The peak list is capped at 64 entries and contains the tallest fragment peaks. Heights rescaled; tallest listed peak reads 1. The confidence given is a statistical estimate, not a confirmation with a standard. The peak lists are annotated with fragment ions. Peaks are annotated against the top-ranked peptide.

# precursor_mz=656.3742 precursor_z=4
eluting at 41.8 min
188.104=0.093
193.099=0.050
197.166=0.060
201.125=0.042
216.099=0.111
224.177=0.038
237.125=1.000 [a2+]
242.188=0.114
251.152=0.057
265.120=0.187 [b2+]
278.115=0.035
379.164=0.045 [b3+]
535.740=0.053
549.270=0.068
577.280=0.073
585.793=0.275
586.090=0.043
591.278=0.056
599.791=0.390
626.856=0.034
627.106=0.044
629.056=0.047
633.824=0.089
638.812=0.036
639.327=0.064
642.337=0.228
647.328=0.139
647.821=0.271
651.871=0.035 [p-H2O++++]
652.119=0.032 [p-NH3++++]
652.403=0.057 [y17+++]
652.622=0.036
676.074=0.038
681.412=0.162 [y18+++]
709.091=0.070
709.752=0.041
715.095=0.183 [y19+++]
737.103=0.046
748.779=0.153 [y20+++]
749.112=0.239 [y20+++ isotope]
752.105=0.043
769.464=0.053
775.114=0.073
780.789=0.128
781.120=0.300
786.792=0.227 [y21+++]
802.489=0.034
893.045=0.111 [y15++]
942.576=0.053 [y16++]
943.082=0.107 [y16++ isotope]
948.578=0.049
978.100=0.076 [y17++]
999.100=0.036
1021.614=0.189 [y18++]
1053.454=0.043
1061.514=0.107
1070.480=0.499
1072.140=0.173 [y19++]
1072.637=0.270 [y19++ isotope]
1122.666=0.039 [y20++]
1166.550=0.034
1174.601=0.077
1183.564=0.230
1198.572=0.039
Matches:
1) TYNTTSAVTVKSAIRRLKELKDQ (prob. 90%)
Modifications: none
Molecular formula: C113H196N34O37
Monoisotopic mass: 2621.4501 Da
Precursor mass error: +6.7 ppm
Bond coverage: 7 of 22
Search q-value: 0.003
Protein: Large ribosomal subunit protein eL43 (RPL37A, P61513)
Protein's organism: Homo sapiens
Precursor neutral mass: 2621.468 Da
Order not shown by the fragments: T1-Y2, T9-Q23

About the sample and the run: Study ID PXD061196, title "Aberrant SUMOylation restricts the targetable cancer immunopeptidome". Taxonomy: Homo sapiens. There was no protease digestion in this experiment. The mass spectrometer used was Q Exactive, with HCD as the fragmentation method.